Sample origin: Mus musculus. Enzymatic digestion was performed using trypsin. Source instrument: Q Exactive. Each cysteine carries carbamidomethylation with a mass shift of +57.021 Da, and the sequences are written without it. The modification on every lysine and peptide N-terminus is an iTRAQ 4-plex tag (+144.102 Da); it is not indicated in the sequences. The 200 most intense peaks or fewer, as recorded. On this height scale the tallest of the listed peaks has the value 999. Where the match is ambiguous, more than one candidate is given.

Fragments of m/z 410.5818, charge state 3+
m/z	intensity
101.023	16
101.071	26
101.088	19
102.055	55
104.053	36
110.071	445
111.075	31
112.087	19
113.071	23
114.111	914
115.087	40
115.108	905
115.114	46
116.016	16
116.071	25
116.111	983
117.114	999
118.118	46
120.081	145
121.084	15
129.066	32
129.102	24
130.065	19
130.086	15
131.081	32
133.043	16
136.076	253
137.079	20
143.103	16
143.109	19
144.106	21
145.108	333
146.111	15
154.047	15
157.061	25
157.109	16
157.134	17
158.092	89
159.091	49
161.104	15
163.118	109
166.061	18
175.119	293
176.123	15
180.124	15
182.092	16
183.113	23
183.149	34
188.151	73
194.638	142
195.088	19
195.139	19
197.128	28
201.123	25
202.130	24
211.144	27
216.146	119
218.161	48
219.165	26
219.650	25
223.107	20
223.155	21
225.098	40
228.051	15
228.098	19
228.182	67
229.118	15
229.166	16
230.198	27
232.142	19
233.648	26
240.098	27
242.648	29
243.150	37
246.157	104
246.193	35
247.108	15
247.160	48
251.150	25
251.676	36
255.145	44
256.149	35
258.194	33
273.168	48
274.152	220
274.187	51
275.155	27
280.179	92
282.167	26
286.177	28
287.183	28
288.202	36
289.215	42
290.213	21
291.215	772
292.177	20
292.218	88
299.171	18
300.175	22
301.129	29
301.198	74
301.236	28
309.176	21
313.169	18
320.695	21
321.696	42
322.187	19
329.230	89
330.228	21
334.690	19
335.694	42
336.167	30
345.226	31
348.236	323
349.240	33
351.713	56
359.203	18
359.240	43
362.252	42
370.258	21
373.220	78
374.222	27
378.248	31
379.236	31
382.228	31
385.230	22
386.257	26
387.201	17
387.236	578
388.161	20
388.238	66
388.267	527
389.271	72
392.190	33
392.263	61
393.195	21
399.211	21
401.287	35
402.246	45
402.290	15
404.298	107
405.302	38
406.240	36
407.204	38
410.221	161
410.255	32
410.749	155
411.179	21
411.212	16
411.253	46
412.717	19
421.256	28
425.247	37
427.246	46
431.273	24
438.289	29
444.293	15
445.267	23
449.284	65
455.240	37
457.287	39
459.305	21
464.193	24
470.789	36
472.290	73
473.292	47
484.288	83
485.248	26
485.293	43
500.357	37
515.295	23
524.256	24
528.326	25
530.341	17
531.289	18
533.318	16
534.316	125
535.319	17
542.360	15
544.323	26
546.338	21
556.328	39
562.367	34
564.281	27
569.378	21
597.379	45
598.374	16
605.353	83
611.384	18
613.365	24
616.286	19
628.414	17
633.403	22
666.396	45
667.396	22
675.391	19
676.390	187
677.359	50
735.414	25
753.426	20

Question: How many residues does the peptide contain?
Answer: It has 9 residues.

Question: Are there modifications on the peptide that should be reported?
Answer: No modifications to list.

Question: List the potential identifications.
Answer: EIPLSSAPK
ID confidence: 0.98

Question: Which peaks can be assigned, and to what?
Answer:
reporter ion 117.11
reporter ion 116.11
reporter ion 114.11
reporter ion 115.11
y1 291.22
b2 387.24
y2 388.27
whole tag 145.11
b1 274.15
y2(2+) 194.64
a1 246.16
y1 isotope 292.22
b3 484.29
y2 isotope 389.27
b2 isotope 388.24
E immonium 102.06
y1-NH3 274.19
reporter ion isotope 118.12
reporter ion 115.11
b5-H2O 666.40
b4 597.38
b3 isotope 485.29
a2 359.24
b1 isotope 275.16
y4-H2O 528.33
b5-H2O isotope 667.40
y4 546.34
y2-H2O 370.26
a4 569.38
y3 459.31
b6-H2O 753.43
y2(2+) isotope 195.14
whole tag isotope 146.11

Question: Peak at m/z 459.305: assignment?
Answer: Ion: y3. m/z: 459.305. Corresponds to the last 3 residues (APK), charge 1+.

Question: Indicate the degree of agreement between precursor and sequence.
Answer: m/z (calc) = 410.5830; error = -2.8 ppm.

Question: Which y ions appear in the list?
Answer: y1, y2, y3 and y4.